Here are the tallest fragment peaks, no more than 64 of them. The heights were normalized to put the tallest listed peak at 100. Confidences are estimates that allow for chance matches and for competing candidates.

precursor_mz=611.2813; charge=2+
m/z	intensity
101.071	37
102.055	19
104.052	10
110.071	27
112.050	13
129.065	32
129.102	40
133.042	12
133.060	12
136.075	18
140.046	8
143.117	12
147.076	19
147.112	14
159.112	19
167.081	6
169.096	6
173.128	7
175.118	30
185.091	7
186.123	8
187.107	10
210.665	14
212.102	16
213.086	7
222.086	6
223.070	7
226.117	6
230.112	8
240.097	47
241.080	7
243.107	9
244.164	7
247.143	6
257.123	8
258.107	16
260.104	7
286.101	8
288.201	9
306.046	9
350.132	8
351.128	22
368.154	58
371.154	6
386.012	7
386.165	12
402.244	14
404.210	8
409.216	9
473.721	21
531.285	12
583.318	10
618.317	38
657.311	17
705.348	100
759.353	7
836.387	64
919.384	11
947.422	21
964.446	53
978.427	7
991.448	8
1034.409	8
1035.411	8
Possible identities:
  EQQMSSENIR (99%)
Modified residues: none
Molecular formula: C47H80N16O20S
Monoisotopic mass: 1220.5456 Da
Error: +2.0 ppm
Intensity explained: 54%
Bond coverage: 8 of 9
Protein: Trichohyalin-like isoform X1 (LOC116302387, A0A6P8IMB6)
Neutral mass: 1220.548 Da
Termini: one end was not made by the enzyme
Order not fixed by the main ion series: E1-Q2
Fragment ions: immonium Q at 101.071, a1 at 102.055, immonium M at 104.052, y1 at 175.118, a2 at 230.112, b2-H2O at 240.097, b2-NH3 at 241.080, int. QQ at 257.123, b2 at 258.107, int. QM at 260.104, y2 at 288.201, b3-H2O at 368.154, b3 at 386.165, y3 at 402.244, y8-H2O(2+) at 473.721, y4 at 531.285, y5 at 618.317, y6 at 705.348, y7 at 836.387, y8-NH3 at 947.422, y8 at 964.446

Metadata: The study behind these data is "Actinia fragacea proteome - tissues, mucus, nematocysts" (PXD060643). The sample comes from Actinia fragacea. The sample: extract: SDT buffer protein extract, trypsin digest. The digestion used trypsin. The spectra were recorded on Q Exactive HF.